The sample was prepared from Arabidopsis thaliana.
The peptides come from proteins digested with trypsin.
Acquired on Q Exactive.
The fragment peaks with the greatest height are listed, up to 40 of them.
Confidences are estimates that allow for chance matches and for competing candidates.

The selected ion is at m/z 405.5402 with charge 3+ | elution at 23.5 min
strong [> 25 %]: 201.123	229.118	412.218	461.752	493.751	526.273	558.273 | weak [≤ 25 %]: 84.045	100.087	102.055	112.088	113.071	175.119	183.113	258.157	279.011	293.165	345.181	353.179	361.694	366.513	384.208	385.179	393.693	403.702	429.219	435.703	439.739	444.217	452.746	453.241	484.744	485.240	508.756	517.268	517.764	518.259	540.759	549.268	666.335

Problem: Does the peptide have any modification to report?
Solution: Yes, oxidation on M9.

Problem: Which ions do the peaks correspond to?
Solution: 84.045 [imm. E-H2O], 102.055 [imm. E], 112.088 [imm. R-NH3], 175.119 [y1], 201.123 [a2], 229.118 [b2], 258.157 [y2-CH4SO], 361.694 [y6-CH4SO^2+], 384.208 [p-CH4SO^3+], 385.179 [y6-NH3^2+], 393.693 [y6^2+], 412.218 [y7-CH4SO^2+], 429.219 [y4-CH4SO], 435.703 [y7-NH3^2+], 444.217 [y7^2+], 461.752 [y8-CH4SO^2+], 484.744 [y8-H2O^2+], 485.240 [y8-NH3^2+], 493.751 [y8^2+], 526.273 [y9-CH4SO^2+], 549.268 [y9-H2O^2+], 558.273 [y9^2+]

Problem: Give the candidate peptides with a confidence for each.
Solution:
1) VEVTHRGNM(ox)R (95%)